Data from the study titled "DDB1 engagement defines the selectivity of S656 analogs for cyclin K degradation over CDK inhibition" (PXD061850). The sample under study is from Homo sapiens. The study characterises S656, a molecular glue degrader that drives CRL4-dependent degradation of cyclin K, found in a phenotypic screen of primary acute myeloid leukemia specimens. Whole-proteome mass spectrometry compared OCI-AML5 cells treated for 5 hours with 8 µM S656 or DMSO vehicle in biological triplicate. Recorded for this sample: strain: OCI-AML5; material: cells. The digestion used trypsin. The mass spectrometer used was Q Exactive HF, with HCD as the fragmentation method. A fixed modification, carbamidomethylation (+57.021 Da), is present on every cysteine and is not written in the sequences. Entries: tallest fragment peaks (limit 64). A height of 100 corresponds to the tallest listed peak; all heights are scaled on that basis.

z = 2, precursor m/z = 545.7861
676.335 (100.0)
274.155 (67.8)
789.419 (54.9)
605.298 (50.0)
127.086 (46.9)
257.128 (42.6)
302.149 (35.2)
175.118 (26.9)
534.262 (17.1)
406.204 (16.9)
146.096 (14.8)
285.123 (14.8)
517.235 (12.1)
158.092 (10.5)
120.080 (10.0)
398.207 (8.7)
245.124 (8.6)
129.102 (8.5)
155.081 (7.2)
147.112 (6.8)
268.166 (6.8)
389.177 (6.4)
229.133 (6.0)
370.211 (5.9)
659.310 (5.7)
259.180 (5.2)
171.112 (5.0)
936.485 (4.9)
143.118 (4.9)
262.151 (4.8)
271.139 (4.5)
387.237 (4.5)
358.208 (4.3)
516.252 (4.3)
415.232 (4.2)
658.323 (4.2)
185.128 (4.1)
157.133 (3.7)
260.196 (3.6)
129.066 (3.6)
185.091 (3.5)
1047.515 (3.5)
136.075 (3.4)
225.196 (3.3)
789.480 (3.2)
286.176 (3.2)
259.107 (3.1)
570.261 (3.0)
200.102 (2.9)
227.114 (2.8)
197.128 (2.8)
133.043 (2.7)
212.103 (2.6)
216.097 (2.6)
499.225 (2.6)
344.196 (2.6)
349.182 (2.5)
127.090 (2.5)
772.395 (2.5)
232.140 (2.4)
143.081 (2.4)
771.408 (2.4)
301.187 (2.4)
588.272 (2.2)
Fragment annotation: 175.12 = y1; 262.15 = y2; 349.18 = y3; 406.20 = y4; 534.26 = y5; 605.30 = y6; 676.34 = y7; 789.42 = y8; 936.49 = y9; 155.08 = b1; 302.15 = b2; 415.23 = b3; 158.09 = y1-NH3; 245.12 = y2-NH3; 389.18 = y4-NH3; 516.25 = y5-H2O; 517.24 = y5-NH3; 588.27 = y6-NH3; 658.32 = y7-H2O; 659.31 = y7-NH3; 771.41 = y8-H2O; 772.40 = y8-NH3; 285.12 = b2-NH3; 398.21 = b3-NH3; 127.09 = a1; 274.16 = a2; 387.24 = a3; 143.08 = int. AA; 157.13 = int. IA-CO; 185.13 = int. IA; 200.10 = int. AQ; 271.14 = int. AAQ; 120.08 = imm(F)
Candidates, best first: {"[Delta:H(2)C(2)]-QFIAAQGSSR": "probable"}
Calculated monoisotopic mass: 1089.5567 Da; Precursor mass error: +0.9 ppm; Cleavages seen: 9 of 9; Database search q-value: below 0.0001